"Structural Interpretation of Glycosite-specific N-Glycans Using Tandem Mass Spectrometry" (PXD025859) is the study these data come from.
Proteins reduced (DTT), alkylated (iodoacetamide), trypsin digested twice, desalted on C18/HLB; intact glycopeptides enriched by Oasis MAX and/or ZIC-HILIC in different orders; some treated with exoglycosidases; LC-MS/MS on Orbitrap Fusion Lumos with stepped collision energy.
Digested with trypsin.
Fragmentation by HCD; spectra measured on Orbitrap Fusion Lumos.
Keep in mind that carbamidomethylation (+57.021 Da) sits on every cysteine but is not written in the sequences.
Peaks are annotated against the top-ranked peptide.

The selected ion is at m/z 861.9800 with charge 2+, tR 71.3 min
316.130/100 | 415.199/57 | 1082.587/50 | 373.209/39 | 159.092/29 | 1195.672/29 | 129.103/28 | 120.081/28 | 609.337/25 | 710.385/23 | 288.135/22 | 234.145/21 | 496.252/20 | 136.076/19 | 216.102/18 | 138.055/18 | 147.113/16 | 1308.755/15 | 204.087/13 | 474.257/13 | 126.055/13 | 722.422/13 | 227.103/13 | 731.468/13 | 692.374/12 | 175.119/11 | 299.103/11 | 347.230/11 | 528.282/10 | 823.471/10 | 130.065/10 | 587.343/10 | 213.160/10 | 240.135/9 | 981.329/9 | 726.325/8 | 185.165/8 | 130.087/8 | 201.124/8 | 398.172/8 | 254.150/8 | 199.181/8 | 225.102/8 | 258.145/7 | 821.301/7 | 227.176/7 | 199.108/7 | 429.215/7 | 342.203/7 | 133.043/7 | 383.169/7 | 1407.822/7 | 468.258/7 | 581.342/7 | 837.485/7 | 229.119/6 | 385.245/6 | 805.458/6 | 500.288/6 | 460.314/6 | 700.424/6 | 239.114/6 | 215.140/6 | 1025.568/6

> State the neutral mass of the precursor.
1721.945 Da, obtained as 2 × (m/z − 1.00728).

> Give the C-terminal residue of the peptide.
Lysine (K)

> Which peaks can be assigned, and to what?
147.113 y1; 373.209 y3; 474.257 y4; 587.343 y5; 700.424 y6; 837.485 y7; 1025.568 y9; 1082.587 y10; 1195.672 y11; 1308.755 y12; 1407.822 y13; 316.130 b2; 415.199 b3; 528.282 b4; 129.103 y1-H2O; 130.087 y1-NH3; 258.145 y2-H2O; 288.135 a2; 500.288 a4; 185.165 int VL-CO; 199.108 int TP; 199.181 int LI-CO; 201.124 int EV-CO; 213.160 int VL; 215.140 int LT; 227.103 int PQ[Deamidated]; 227.176 int LI; 229.119 int EV; 239.114 int TH; 342.203 int EVL; 383.169 int GSTH; 159.092 immonium W

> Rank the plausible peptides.
WEVLIGSTHILTPQ[Deamidated]K, probability 98%

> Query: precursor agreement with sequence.
Theory gives m/z 861.9749; the error is then +5.9 ppm.